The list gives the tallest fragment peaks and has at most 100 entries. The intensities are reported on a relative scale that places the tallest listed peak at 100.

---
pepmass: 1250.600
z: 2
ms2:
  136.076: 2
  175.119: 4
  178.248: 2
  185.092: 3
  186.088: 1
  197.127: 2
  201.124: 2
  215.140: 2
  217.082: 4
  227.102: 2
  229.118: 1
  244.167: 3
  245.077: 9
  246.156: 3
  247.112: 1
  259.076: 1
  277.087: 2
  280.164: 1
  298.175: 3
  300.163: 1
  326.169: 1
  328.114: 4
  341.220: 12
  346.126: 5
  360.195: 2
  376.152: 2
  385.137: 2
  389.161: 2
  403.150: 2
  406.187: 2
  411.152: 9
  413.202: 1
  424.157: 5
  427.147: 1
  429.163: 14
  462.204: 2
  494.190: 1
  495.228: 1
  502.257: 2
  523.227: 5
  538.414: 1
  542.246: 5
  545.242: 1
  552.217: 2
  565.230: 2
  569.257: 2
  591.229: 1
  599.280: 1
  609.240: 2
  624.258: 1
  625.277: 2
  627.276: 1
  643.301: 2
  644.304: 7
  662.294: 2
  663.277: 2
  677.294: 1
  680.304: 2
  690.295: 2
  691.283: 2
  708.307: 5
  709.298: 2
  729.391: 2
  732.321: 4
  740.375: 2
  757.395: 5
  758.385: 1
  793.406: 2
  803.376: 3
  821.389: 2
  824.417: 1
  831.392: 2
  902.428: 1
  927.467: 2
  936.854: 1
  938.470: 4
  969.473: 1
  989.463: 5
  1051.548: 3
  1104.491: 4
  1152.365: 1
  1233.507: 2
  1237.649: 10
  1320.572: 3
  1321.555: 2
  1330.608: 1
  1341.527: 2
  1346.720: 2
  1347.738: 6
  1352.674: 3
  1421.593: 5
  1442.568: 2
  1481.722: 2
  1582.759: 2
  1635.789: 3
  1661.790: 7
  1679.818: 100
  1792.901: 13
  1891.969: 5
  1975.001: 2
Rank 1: GQFEM(ox)VIPTEDSVITEMTSTLR
Certainty: 99%
Modifications: oxidation on M5
Elemental formula: C106H174N26O39S2
Monoisotopic mass: 2499.1873 Da
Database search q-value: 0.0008
From protein: Dedicator of cytokinesis protein 4 (DOCK4, Q8N1I0)
Precursor neutral mass: 2499.185 Da
Stretches of unproven order: G1-Q2, F3-E4, S12-V13, T15-L21
Peak labels: y1 = 175.119, y8 = 938.470, y9 = 1051.548, y11 = 1237.649, y12 = 1352.674, y13 = 1481.722, y14 = 1582.759, y15 = 1679.818, y16 = 1792.901, y17 = 1891.969, b2 = 186.088, b4 = 462.204, b5 = 609.240, b6 = 708.307, b7 = 821.389, y15-H2O = 1661.790, y18-CH4SO = 1975.001, b5-H2O = 591.229, b6-CH4SO = 644.304, b6-H2O = 690.295, b6-NH3 = 691.283, b7-CH4SO = 757.395, b7-H2O = 803.376, a6 = 680.304, int. IT-H2O = 197.127, int. IT = 215.140, int. ED-CO = 217.082, int. ED = 245.077, int. M(ox)V = 247.112, int. EM(ox)-H2O = 259.076, int. EM(ox) = 277.087, int. TED-H2O = 328.114, int. TED = 346.126, int. M(ox)VI = 360.195, int. EM(ox)V = 376.152, int. FEM(ox) = 424.157, int. FEM(ox)V = 523.227, int. QFEM(ox) = 552.217

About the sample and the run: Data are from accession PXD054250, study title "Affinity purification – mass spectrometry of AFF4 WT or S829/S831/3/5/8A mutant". Organism(s): Homo sapiens. The sample: strain: HEK293T; material: cells; treatment: insulin; dose: 100 nM; time: 30 min; extract: anti-FLAG immunoprecipitation. Proteins were digested with trypsin. Instrument: Orbitrap Fusion Lumos. Fragment peaks have been charge-reduced to 1+ wherever their charge could be determined.